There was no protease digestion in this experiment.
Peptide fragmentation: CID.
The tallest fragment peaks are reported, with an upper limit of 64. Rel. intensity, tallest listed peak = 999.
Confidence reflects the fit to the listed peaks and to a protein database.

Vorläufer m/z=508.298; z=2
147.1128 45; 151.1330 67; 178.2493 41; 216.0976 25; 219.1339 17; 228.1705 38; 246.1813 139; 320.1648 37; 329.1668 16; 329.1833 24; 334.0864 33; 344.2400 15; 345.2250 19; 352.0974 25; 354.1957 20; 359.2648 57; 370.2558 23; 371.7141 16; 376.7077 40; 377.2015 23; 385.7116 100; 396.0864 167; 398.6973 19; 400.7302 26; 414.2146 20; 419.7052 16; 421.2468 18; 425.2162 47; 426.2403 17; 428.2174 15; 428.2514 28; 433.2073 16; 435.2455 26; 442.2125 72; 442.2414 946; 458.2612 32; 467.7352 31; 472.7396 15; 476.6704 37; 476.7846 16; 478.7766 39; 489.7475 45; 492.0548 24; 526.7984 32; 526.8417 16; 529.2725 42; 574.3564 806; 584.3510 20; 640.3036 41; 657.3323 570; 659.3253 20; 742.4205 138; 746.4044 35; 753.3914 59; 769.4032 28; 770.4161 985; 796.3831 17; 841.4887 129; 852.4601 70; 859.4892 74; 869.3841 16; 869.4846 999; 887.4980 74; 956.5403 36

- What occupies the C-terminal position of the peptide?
  Lysine, K.

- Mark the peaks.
  147.11 → y1+
216.10 → int. SQ
228.17 → y2-H2O+
246.18 → y2+
320.16 → b6-H2O++
329.17 → b6++
329.18 → int. SQL
359.26 → y3+
376.71 → b7-H2O++
377.20 → b7-NH3++
385.71 → b7++
421.25 → y8-H2O++
425.22 → b4-NH3+
426.24 → b8-H2O++
428.25 → int. SQLV
435.25 → b8++
442.24 → b4+
529.27 → b5+
574.36 → y5+
640.30 → b6-NH3+
657.33 → b6+
742.42 → a7+
746.40 → y7+
753.39 → b7-NH3+
770.42 → b7+
841.49 → a8+
852.46 → b8-NH3+
859.49 → y8+
869.48 → b8+

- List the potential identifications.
  1) RLGDSQLVK (prob. 99%)

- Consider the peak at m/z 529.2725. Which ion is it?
  m/z 529.2725 corresponds to b5+, i.e. the first 5 residues (RLGDS), charge 1+.

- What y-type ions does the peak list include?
  y1, y2, y3, y5, y7 and y8.